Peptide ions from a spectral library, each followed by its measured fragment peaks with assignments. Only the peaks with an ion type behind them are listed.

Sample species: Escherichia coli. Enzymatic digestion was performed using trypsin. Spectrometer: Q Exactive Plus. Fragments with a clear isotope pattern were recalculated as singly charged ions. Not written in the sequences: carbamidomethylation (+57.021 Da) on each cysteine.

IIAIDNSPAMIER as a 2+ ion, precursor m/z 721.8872
157.1338	52	int IA-CO
185.1285	106	int IA
199.1806	665	a2
209.1658	51	b2-H2O
227.1749	575	b2
298.2117	350	b3
716.3711	377	y6
803.4020	125	y7
917.4521	176	y8
1032.4750	999	y9
1145.5569	122	y10
1216.5990	750	y11
Reliability: very strong, 99%

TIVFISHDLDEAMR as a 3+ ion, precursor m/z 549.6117
110.0712	88	imm(H)
120.0810	280	imm(F)
185.1645	411	int IV-CO
187.1440	999	a2
213.1594	92	int IV
215.1391	281	b2
219.1488	71	int VF-CO
247.1429	84	int VF
493.7227	93	y8^2
537.2363	90	y9^2
593.7759	60	y10^2
716.8464	507	y12^2
734.3459	84	y6
849.3723	50	y7
1073.4641	142	y9
1333.6235	339	y11
Reliability: very strong, 99%